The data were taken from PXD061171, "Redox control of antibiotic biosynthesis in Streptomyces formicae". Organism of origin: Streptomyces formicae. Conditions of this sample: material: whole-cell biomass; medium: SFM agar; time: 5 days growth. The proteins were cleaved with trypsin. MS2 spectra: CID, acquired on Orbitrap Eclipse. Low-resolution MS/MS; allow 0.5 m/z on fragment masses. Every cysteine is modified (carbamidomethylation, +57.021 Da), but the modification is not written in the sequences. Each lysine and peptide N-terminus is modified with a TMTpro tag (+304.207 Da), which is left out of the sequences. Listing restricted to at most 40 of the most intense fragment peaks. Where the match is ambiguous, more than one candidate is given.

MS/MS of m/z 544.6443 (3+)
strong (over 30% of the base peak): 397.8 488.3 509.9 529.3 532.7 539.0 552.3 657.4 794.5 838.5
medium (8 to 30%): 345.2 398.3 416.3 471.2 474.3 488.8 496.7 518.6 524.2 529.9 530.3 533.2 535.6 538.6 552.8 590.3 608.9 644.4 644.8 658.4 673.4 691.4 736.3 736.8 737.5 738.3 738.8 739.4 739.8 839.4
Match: SPTTFHQLALGR
Probability correct: 0.99
Next best: none
Monoisotopic mass: 1630.9116 Da
Precursor error: -0.3 ppm
Intensity explained: 58%
Cleavages seen: 7 of 11
Protein's organism: Streptomyces formicae
Observed mass: 1630.911 Da
Order not shown by the fragments: S1-T3, L10-R12
Peak assignments:
345.2: y_3
416.3: y_4
529.3: y_5
657.4: y_6
794.5: y_7
397.8: y_7^2
590.3: b_3
691.4: b_4
838.5: b_5
488.3: b_6^2
552.3: b_7^2
608.9: b_8^2
644.4: b_9^2
673.4: b_4-18
471.2: y_8^2 or b_2-18
539.0: p-18^3
658.4: y_6 iso1
839.4: b_5 iso1